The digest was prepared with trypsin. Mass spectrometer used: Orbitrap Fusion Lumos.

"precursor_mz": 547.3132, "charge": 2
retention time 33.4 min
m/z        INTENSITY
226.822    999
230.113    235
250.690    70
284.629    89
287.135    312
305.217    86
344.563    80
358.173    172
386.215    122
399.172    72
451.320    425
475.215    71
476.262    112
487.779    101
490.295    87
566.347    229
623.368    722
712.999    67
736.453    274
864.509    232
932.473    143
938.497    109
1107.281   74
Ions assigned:
| m/z | ion |
|---|---|
| 451.32 | y1 |
| 566.35 | y2 |
| 623.37 | y3 |
| 736.45 | y4 |
| 864.51 | y6 |
| 230.11 | b2 |
| 287.14 | b3 |
| 358.17 | b4 |
| 487.78 | y7-H2O(2+) |
| 305.22 | tag ion |
Possible sequences:
- TQGALGDK(+304.21) (prob. 0.99)
Mods: a TMTpro tag on K8
Explained intensity: 57%
Backbone bonds with an ion: 6 of 7
From protein: ABC transporter substrate binding protein (Bd3413, Q6MHX1)
Organism: Bdellovibrio bacteriovorus
Order not fixed by the main ion series: T1-Q2